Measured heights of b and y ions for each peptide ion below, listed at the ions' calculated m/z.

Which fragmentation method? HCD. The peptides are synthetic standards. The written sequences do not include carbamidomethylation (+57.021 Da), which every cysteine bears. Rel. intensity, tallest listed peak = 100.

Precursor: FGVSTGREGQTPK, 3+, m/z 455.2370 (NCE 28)
(147.113;1) y1
(205.097;14) b2
(244.166;12) y2
(304.166;1) b3
(345.213;2) y3
(391.198;1) b4
(436.733;3) y8(2+)
(487.257;8) y9(2+)
(492.245;1) b5
(530.293;1) y5
(530.773;55) y10(2+)
(580.307;38) y11(2+)
(608.818;100) y12(2+)
(659.336;1) y6
(1060.538;1) y10

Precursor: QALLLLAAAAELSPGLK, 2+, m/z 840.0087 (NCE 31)
(147.113;27) y1
(200.103;30) b2
(313.187;78) b3
(317.218;3) y3
(414.271;100) y4
(426.271;44) b4
(501.303;46) y5
(539.355;19) b5
(614.387;22) y6
(652.439;5) b6
(723.476;5) b7
(743.430;18) y7
(814.467;37) y8
(885.504;35) y9
(956.541;52) y10
(1027.578;65) y11
(1140.662;48) y12

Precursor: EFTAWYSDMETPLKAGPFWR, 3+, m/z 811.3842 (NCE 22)
(175.119;1) y1
(277.118;9) b2
(378.166;8) b3
(449.203;7) b4
(536.309;3) y9(2+)
(586.832;7) y10(2+)
(635.282;8) b5
(651.354;2) y11(2+)
(716.874;6) y12(2+)
(733.378;2) y6
(774.387;12) y13(2+)
(798.346;4) b6
(817.903;49) y14(2+)
(885.378;1) b7
(899.435;100) y15(2+)
(992.475;59) y16(2+)
(1027.993;21) y17(2+)
(1078.517;25) y18(2+)
(1172.657;1) y10

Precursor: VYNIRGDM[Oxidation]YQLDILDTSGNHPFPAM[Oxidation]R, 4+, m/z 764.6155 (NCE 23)
(175.119;13) y1
(263.139;22) b2
(490.244;13) y4
(565.264;14) y10(2+)
(615.788;26) y11(2+)
(628.790;32) b10(2+)
(673.301;75) y12(2+)
(685.332;25) b11(2+)
(697.670;10) y18(3+)
(729.843;76) y13(2+)
(734.365;16) y6
(742.846;41) b12(2+)
(746.682;23) y19(3+)
(786.385;47) y14(2+)
(843.899;100) y15(2+)
(900.441;98) y16(2+)
(931.774;14) y24(3+)
(964.470;21) y17(2+)
(965.451;35) b8
(1046.002;24) y18(2+)
(1128.514;14) b9
(1256.573;13) b10

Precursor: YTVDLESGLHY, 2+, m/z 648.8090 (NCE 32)
(182.081;12) y1
(265.118;52) b2
(319.140;100) y2
(432.224;6) y3
(479.214;11) b4
(489.246;13) y4
(558.272;6) b10(2+)
(576.278;44) y5
(705.320;34) y6
(818.404;43) y7
(933.431;81) y8
(1032.500;66) y9
(1115.537;3) b10
(1133.547;23) y10

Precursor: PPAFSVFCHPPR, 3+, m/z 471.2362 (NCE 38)
(175.119;36) y1
(185.116;3) y3(2+)
(195.113;5) b2
(253.645;5) y4(2+)
(266.150;9) b3
(272.172;16) y2
(333.661;4) y5(2+)
(369.224;100) y3
(407.195;7) y6(2+)
(413.218;9) b4
(456.729;6) y7(2+)
(500.245;22) y8(2+)
(500.250;22) b5
(506.283;25) y4
(573.779;8) y9(2+)
(599.319;8) b6
(609.298;7) y10(2+)
(657.824;2) y11(2+)
(666.314;22) y5
(746.387;4) b7
(813.382;32) y6
(912.451;11) y7
(999.483;23) y8
(1146.551;9) y9
(1217.588;5) y10